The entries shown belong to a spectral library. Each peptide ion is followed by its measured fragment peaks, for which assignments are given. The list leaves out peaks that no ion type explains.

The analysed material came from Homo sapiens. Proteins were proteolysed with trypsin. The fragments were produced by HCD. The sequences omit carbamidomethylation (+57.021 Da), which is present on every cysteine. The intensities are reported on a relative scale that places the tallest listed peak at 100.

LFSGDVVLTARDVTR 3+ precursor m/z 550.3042
120.081;39 imm(F)
175.119;6 y1+
233.164;35 a2+
260.087;4 SGD internal
261.159;9 b2+
359.156;3 SGDV internal
375.234;9 y3+
466.269;3 y8++
515.803;5 y9++
565.336;17 y10++
622.850;4 y11++
651.361;16 y12++
685.871;4 y13-H2O++
694.877;100 y13++
759.404;5 y14-H2O++
759.906;6 y14-H2O++ isotope
768.411;27 y14++
801.419;4 y7-NH3+
1013.572;2 y9-NH3+
Posterior probability: 99%

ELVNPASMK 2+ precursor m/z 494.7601
129.104;64 y1-H2O+
130.088;8 y1-NH3+
147.114;29 y1+
212.105;8 NP internal
214.121;23 VN internal
215.141;57 a2+
225.126;9 b2-H2O+
243.137;13 b2+
324.196;8 b3-H2O+
365.186;10 y3+
436.227;8 y4+
515.274;9 y5-H2O+
533.281;100 y5+
647.328;54 y6+
746.396;43 y7+
Posterior probability: 90%

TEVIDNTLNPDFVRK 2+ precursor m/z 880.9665
129.103;6 y1-H2O+
147.113;6 y1+
203.103;23 a2+
231.098;100 b2+
303.217;4 y2+
330.166;66 b3+
440.217;6 LNPD internal
443.250;7 b4+
444.212;5 IDNT internal
549.352;20 y4+
707.865;5 y12-NH3++
756.340;6 b7-NH3+
761.430;58 y6+
875.476;32 y7+
988.563;23 y8+
1186.619;6 y10-NH3+
1203.649;24 y10+
1301.639;9 y11-NH3+
1318.684;46 y11+
1431.765;7 y12+
Posterior probability: 99%

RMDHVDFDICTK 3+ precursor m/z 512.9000
110.072;38 imm(H)
120.081;16 imm(F)
129.103;69 y1-H2O+
130.087;17 y1-NH3+
133.043;13 imm(C(cam))
147.113;26 y1+
235.108;10 DF-CO internal
248.161;18 y2+
263.103;7 DF internal
378.131;19 DFD internal
403.176;67 b3+
408.192;33 y3+
491.212;6 DFDI internal
521.276;21 y4+
540.234;100 b4+
636.301;16 y5+
754.334;6 b6+
783.372;23 y6+
898.400;41 y7+
1016.426;14 b8+
Posterior probability: 90%